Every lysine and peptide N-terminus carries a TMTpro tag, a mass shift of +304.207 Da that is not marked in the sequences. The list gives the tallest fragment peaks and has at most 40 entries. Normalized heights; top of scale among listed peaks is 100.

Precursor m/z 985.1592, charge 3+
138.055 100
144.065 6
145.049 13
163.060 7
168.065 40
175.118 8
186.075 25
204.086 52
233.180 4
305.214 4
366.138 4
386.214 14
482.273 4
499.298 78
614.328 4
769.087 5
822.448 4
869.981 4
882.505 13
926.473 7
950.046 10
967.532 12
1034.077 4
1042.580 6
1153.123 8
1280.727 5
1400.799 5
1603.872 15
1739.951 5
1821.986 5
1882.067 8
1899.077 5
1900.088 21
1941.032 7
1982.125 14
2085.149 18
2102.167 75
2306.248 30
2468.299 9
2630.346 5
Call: TN[Glycan:HexNAc2Hex4]VSKFDLPNR, very likely
Elemental formula: C112[13C]14H207N21[15N]4O54
Calculated mass: 2952.4571 Da
Precursor error: -0.5 ppm
Explained intensity: 68%
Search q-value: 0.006
From protein: Sarcalumenin (Srl, Q7TQ48)
Residues: 387-397
Interpreted peaks: 175.118 y1+, 386.214 y3+, 499.298 y4+, 614.328 y5+, 1280.727 y8+, 1400.799 b7+, 482.273 y4-NH3+, 138.055 HexNAc fragment, 144.065 HexNAc fragment, 168.065 HexNAc-2H2O, 186.075 HexNAc-H2O, 204.086 HexNAc, 366.138 HexHexNAc, 769.087 Y2+++, 950.046 Y0++, 1153.123 Y2++, 1899.077 Y0+, 2102.167 Y1+, 305.214 tag ion

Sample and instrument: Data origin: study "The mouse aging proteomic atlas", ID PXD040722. The sample originates from Mus musculus. Sample details: strain: C57BL/6J; genotype: wild type; mixed in run: ages 6, 15, 24 and 30 months. Digestion of the proteins employed trypsin. The instrument was Orbitrap Fusion Lumos.